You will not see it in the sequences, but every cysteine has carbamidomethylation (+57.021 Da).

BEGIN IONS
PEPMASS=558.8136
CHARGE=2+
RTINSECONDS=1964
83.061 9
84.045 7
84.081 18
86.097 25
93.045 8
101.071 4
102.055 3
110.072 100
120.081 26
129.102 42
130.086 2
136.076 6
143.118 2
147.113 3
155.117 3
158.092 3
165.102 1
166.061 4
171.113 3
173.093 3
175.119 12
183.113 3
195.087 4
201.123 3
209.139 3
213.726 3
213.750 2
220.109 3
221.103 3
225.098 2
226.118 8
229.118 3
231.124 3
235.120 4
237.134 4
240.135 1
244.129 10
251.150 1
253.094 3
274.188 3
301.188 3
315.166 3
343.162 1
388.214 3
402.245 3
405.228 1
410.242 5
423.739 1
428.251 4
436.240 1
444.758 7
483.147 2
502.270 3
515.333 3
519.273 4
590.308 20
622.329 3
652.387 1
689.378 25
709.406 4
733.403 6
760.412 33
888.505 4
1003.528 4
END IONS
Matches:
#1 IDKAVANMVR - 0.99
Mods: none
Elemental formula: C47H85N15O14S
Share of listed intensity explained: 37%
Backbone bonds with an ion: 9 of 9
Precursor neutral mass: 1115.613 Da
Order not shown by the fragments: none
Matched peaks:
84.08 imm K-17
86.10 imm L/I
158.09 y1-17
175.12 y1
201.12 a2
229.12 b2
274.19 y2
315.17 int(DKA)
405.23 y3
410.24 b4-18
428.25 b4
436.24 y8-17^2+
444.76 y8^2+
502.27 y9^2+
519.27 y4
590.31 y5
689.38 y6
760.41 y7
888.51 y8
1003.53 y9

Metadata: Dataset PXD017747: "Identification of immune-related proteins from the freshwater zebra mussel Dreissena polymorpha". The sample under study is from Dreissena polymorpha. The peptides come from proteins digested with trypsin. Acquired on Q Exactive HF.